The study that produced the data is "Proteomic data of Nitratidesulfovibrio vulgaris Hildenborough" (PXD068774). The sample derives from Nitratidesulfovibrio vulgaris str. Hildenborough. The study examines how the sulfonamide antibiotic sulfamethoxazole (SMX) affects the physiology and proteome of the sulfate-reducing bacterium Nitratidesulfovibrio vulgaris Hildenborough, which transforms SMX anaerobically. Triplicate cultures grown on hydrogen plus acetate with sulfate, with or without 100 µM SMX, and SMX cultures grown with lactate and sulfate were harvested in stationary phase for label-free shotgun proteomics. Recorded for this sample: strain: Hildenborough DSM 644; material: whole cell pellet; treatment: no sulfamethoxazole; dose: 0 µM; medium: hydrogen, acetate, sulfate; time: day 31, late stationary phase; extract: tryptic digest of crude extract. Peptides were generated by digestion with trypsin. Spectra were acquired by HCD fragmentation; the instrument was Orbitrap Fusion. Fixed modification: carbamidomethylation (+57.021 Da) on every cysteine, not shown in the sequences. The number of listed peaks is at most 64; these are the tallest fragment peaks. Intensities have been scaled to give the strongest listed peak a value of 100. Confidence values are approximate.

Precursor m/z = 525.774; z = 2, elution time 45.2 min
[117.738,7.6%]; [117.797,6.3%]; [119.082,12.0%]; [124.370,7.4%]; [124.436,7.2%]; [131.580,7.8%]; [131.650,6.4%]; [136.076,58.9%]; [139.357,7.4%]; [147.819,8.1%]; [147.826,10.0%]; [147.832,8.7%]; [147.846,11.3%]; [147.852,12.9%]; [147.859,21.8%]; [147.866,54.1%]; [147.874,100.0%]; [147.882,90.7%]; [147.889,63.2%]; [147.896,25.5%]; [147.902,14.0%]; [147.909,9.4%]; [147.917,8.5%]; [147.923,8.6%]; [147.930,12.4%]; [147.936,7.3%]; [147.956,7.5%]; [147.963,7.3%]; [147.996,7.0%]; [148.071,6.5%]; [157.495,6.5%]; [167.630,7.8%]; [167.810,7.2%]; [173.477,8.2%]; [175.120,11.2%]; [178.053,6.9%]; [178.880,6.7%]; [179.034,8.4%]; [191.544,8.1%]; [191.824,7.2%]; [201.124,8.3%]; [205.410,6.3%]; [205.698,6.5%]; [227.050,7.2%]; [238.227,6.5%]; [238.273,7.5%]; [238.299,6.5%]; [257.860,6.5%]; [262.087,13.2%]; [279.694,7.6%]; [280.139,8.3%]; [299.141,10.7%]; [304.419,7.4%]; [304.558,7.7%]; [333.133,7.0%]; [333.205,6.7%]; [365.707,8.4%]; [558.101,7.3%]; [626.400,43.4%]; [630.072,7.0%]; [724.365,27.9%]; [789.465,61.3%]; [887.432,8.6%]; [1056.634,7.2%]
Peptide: TCYGIIPAR, 90%
Molecular formula: C46H75N13O13S
Calculated mass: 1049.5328 Da
Cleavages seen: 3 of 8
Organism: Nitratidesulfovibrio vulgaris
Observed mass: 1049.533 Da
Residues the ladder does not order: T1-C2, G4-A8
Matched peaks: 789.465: y(7), 136.076: Imm-Y, 626.400: y(6), 262.087: b(2), 175.120: y(1)